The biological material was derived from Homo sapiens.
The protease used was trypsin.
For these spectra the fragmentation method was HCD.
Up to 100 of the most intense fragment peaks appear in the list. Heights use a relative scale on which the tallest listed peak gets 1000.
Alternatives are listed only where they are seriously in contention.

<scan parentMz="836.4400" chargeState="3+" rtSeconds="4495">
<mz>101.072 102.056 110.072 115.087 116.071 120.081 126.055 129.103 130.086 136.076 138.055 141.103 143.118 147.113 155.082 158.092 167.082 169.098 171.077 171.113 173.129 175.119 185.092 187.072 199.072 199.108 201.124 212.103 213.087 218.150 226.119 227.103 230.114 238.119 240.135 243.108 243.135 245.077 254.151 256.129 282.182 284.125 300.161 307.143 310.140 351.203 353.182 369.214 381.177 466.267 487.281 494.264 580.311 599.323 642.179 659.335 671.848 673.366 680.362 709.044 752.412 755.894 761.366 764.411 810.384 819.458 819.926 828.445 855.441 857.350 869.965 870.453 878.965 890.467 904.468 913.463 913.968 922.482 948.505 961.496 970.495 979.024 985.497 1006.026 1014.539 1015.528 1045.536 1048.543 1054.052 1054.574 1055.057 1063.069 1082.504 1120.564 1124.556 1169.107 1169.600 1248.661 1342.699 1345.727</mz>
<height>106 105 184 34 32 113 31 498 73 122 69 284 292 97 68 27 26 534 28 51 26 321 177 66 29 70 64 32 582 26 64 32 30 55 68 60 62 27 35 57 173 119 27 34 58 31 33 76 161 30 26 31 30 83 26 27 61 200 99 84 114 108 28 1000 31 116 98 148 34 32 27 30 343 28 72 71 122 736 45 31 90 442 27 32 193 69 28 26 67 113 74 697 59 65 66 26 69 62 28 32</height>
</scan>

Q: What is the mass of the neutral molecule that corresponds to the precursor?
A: Evaluating 3 × (m/z − 1.00728) gives 2506.298 Da.

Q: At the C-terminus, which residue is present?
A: Arginine, i.e. R.

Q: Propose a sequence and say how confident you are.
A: GLPDPALSTQPAPASREHLGSHIR, secure

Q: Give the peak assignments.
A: 175.119: y1 | 819.458: y7 | 948.505: y8 | 680.362: y12++ | 764.411: y14++ | 828.445: y15++ | 878.965: y16++ | 922.482: y17++ | 979.024: y18++ | 1014.539: y19++ | 1063.069: y20++ | 1169.107: y22++ | 171.113: b2 | 913.463: b18++ | 158.092: y1-NH3 | 1342.699: y12-NH3 | 671.848: y12-NH3++ | 755.894: y14-NH3++ | 819.926: y15-NH3++ | 869.965: y16-H2O++ | 870.453: y16-NH3++ | 913.968: y17-NH3++ | 1006.026: y19-NH3++ | 1054.052: y20-H2O++ | 904.468: b18-H2O++ | 961.496: b19-NH3++ | 143.118: a2 | 141.103: int(PA-CO) | 169.098: int(PA) | 173.129: int(LS-CO) | 185.092: int(PD-CO) | 201.124: int(LS) | 212.103: int(TQ-H2O) | 213.087: int(PD) | 226.119: int(QP) | 230.114: int(TQ) | 238.119: int(PAS-H2O) | 240.135: int(APA) | 256.129: int(PAS) | 282.182: int(PAL) | 284.125: int(DPA) | 310.140: int(PDP) | 369.214: int(PALS) | 381.177: int(PDPA) | 494.264: int(PDPAL) | 101.072: immonium Q | 102.056: immonium E | 110.072: immonium H | 1169.600: y22++ isotope

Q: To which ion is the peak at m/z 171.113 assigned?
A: The ion observed at m/z 171.113 is b2. It represents the first 2 residues (GL), charge 1+.